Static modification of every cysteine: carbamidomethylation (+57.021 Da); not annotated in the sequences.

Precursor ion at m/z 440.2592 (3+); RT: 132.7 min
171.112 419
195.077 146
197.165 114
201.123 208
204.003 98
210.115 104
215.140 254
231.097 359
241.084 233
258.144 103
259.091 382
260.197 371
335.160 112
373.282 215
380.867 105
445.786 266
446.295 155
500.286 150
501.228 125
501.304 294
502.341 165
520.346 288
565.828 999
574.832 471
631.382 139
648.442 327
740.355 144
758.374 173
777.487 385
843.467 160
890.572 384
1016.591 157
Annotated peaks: 260.197 (y2 +LK); 373.282 (y3 +L); 520.346 (y4 +F); 648.442 (y5 +K); 777.487 (y6 +E); 890.572 (y7 +L); 445.786 (y7²⁺); 574.832 (y9²⁺ +EE); 631.382 (y10²⁺ +I); 171.112 (b2 +GI); 502.341 (y4-H2O); 501.304 (y8-H2O²⁺); 565.828 (y9-H2O²⁺); 231.097 (internal EE-CO); 241.084 (internal EE-H2O); 258.144 (internal EK); 259.091 (internal EE)
Best hit: GIEELEKFLLK - 99%
Elemental formula: C62H103N13O18; Monoisotopic mass: 1317.7544 Da; Share of listed intensity explained: 72%; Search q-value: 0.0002; Neutral mass: 1317.756 Da; Order taken from the database: L10-K11

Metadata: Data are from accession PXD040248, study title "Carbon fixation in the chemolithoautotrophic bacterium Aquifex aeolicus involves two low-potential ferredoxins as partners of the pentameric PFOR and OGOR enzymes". Sample: Aquifex aeolicus. The sample: strain: VF5; material: cells; medium: SME mineral medium with H2/CO2 and thiosulfate; time: late exponential phase; extract: soluble fraction. The proteins were cleaved with trypsin. Acquisition: HCD on Q Exactive.